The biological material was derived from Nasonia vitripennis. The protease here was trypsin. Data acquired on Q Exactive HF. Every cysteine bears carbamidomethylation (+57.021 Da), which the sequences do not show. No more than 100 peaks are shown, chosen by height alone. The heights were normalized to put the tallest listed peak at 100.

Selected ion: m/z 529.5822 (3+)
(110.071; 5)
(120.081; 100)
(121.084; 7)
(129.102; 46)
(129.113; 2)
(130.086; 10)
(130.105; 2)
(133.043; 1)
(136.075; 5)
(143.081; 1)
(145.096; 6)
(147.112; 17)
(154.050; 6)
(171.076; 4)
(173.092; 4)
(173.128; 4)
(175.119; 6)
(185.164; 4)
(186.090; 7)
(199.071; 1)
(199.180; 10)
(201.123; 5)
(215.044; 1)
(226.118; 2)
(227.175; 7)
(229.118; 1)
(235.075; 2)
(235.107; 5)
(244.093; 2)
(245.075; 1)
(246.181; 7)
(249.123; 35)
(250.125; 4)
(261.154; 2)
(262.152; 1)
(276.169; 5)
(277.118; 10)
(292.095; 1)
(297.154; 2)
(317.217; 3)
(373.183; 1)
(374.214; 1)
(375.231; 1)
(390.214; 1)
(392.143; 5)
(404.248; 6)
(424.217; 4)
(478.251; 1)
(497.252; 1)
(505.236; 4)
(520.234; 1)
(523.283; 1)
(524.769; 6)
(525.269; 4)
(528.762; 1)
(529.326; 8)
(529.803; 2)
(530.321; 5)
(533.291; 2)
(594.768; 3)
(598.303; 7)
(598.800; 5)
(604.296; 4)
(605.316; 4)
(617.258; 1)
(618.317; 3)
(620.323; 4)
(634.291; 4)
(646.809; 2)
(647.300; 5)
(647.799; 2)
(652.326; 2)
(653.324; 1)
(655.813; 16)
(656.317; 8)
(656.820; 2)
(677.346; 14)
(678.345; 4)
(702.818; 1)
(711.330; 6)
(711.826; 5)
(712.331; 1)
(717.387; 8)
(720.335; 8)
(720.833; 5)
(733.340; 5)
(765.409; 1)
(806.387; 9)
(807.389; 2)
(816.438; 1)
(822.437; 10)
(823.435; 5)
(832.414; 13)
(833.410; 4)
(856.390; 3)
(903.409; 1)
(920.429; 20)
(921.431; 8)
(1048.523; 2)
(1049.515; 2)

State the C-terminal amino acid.
That is lysine (K).

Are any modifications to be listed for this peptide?
The answer is no.

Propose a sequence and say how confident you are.
FEDFKNEGSESAVK
How sure: 99%
Lower-ranked matches: none found

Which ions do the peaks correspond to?
imm F (120.081), imm F isotope (121.084), y1-H2O (129.102), y1-NH3 (130.086), y1-H2O isotope (130.105), y1 (147.112), int. NE (244.093), int. ED (245.075), y2 (246.181), a2 (249.123), a2 isotope (250.125), int. FK (276.169), b2 (277.118), y3 (317.217), int. FKN (390.214), b3 (392.143), y4 (404.248), int. DFKN (505.236), y10^2 (524.769), y10^2 isotope (525.269), y5 (533.291), y11^2 (598.303), y11^2 isotope (598.800), y6 (620.323), y12-H2O^2 (646.809), y12-NH3^2 (647.300), y12-NH3^2 isotope (647.799), y12^2 (655.813), y12^2 isotope (656.317), y12^2 2nd isotope (656.820), y7 (677.346), y7 isotope (678.345), y13-H2O^2 (711.330), y13-H2O^2 isotope (711.826), y13-H2O^2 2nd isotope (712.331), y13^2 (720.335), y13^2 isotope (720.833), y8 (806.387), y8 isotope (807.389), y9-NH3 (903.409), y9 (920.429), y9 isotope (921.431), y10 (1048.523)

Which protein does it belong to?
Obg-like ATPase 1 (A0A7M7LS78), residues 348 to 361.